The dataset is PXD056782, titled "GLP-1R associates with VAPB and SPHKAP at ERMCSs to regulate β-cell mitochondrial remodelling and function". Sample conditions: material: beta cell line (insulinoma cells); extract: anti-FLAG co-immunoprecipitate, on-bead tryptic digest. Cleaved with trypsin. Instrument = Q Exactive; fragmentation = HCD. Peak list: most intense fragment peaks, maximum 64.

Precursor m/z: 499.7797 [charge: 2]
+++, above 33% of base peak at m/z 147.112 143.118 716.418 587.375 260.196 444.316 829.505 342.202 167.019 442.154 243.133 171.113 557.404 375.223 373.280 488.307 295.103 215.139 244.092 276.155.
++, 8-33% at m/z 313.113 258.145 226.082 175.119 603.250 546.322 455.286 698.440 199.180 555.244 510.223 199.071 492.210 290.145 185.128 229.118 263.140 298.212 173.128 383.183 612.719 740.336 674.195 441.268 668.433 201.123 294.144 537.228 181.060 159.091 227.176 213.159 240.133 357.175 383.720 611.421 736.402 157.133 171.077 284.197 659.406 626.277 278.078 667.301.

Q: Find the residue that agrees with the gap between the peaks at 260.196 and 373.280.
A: The gap comes to 113.084. The residue that fits is leucine or isoleucine (L/I), residue mass 113.084.

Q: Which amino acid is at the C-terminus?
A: That is lysine (K).

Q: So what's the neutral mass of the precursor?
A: The expression (m/z − 1.00728) × 2 evaluates to 997.545 Da.

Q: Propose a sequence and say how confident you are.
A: (-17.03)-QSNELALLK (almost certain, 99%)

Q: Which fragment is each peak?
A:
147.112  y1
171.077  a2
181.060  b2-H2O
199.071  b2
260.196  y2
295.103  b3-H2O
298.212  int LAL
313.113  b3
357.175  int NEL
373.280  y3
442.154  b4
444.316  y4
537.228  b5-H2O
555.244  b5
557.404  y5
626.277  b6
668.433  y6-H2O

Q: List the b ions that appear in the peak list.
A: b2, b3, b4, b5 and b6.

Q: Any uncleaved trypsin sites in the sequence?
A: None.